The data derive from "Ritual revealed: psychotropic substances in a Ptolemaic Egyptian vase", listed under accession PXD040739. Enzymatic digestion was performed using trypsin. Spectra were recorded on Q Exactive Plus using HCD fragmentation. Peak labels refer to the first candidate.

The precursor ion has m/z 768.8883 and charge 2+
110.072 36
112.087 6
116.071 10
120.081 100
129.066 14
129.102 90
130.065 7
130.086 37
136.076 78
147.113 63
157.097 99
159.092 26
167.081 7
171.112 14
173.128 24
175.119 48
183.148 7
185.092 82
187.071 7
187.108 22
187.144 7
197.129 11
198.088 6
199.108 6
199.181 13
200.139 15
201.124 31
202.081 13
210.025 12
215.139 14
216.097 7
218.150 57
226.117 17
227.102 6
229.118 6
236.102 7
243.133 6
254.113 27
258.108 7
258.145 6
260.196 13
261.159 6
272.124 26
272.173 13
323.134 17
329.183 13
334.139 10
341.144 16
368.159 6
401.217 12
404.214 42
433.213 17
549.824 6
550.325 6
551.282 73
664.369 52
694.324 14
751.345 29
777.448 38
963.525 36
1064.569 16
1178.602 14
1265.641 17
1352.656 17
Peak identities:
| m/z | ion |
|---|---|
| 147.11 | y1 |
| 218.15 | y2 |
| 404.21 | y4 |
| 551.28 | y5 |
| 664.37 | y6 |
| 777.45 | y7 |
| 963.53 | y8 |
| 1064.57 | y9 |
| 1265.64 | y11 |
| 185.09 | b2 |
| 272.12 | b3 |
| 129.10 | y1-H2O |
| 130.09 | y1-NH3 |
| 200.14 | y2-H2O |
| 201.12 | y2-NH3 |
| 329.18 | y3-H2O |
| 167.08 | b2-H2O |
| 254.11 | b3-H2O |
| 341.14 | b4-H2O |
| 157.10 | a2 |
| 187.07 | internal-GE |
| 198.09 | internal-NT-H2O |
| 202.08 | internal-SN |
| 216.10 | internal-NT |
| 258.11 | internal-GEA |
| 261.16 | internal-IF |
| 334.14 | internal-FGE |
| 401.22 | internal-TWI |
| 120.08 | immonium F |
| 159.09 | immonium W |
Top hit: SPSSNTWIIFGEAK
Match confidence: 0.99
PTMs: none
Chemical formula: C70H105N17O22
Share of listed intensity explained: 66%
Cleavages seen: 10 of 13
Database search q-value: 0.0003
Measured neutral mass: 1535.762 Da
Order taken from the database: S1-P2, S4-N5, G11-E12